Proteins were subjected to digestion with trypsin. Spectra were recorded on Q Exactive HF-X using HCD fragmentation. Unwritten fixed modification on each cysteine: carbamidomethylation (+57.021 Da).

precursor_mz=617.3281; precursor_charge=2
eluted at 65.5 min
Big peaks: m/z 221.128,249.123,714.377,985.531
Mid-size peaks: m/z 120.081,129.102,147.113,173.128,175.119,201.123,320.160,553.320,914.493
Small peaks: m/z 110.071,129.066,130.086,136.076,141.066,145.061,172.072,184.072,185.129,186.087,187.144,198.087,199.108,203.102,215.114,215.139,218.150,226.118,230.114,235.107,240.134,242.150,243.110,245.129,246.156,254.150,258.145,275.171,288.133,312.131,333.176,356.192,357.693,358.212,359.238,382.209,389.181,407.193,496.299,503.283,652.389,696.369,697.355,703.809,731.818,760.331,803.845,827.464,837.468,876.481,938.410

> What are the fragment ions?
{"y1": 147.113, "y3": 333.176, "y5": 503.283, "y7": 714.377, "y7 2+": 357.693, "y8": 827.464, "y9": 914.493, "y10": 985.531, "b2": 249.123, "b3": 320.160, "b4": 407.193, "y1-H2O": 129.102, "y1-NH3": 130.086, "y2-H2O": 258.145, "y7-H2O": 696.369, "y7-NH3": 697.355, "b4-H2O": 389.181, "a2": 221.128, "int. NG": 172.072, "int. SL-CO": 173.128, "int. SL": 201.123, "int. LPNG": 382.209, "imm(F)": 120.081}

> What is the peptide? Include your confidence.
TFASLPNGIGEK
ID confidence: 99%